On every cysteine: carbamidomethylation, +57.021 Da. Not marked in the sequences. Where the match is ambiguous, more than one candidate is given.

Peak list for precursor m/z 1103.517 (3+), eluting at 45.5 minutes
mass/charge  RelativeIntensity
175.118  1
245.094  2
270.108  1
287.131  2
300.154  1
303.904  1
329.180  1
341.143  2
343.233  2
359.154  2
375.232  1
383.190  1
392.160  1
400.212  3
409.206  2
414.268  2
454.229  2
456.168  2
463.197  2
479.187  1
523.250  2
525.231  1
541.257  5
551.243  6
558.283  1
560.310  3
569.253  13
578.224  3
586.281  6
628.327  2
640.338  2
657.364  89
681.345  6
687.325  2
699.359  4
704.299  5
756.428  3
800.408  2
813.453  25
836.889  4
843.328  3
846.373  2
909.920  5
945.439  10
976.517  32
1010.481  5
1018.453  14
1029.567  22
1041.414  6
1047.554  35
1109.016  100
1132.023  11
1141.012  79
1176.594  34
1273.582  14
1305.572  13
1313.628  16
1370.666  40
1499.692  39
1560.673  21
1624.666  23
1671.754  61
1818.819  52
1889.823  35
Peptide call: IGETANITLDPM[+15.9949]FAFGDEGHEAYGVPGGASIR - high
Matched intensity: 79%; Cleavages seen: 20 of 31
Matched peaks: 175.118 y1 +R; 375.232 y3 +SI; 560.310 y6 +GGA; 657.364 y7 +P; 329.180 y7^2; 756.428 y8 +V; 813.453 y9 +G; 976.517 y10 +Y; 1047.554 y11 +A; 1176.594 y12 +E; 1313.628 y13 +H; 1370.666 y14 +G; 1499.692 y15 +E; 1671.754 y17 +GD; 1818.819 y18 +F; 909.920 y18^2; 945.439 y19^2 +A; 1141.012 y22^2 +PM[+15.9949]F; 1305.572 y25^2 +TLD; 300.154 b3 +IGE; 586.281 b6 +TAN; 699.359 b7 +I; 800.408 b8 +T; 640.338 y7-NH3; 1109.016 y22-CH4SO^2; 1132.023 y22-H2O^2; 383.190 b4-H2O; 454.229 b5-H2O; 569.253 b6-NH3; 681.345 b7-H2O; 558.283 a6; 245.094 int(PM[+15.9949]); 287.131 int(TAN); 359.154 int(GETA); 392.160 int(PM[+15.9949]F); 463.197 int(PM[+15.9949]FA)

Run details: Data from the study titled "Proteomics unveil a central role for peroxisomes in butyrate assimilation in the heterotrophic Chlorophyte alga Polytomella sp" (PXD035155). The sample was sourced from Polytomella sp. SAG 198.80. Recorded for this sample: strain: SAG 198.80; material: cells; medium: HAP medium with acetate (1 gC/L); time: exponential growth phase. enzyme=trypsin. Measurements were performed with Q Exactive HF as the instrument.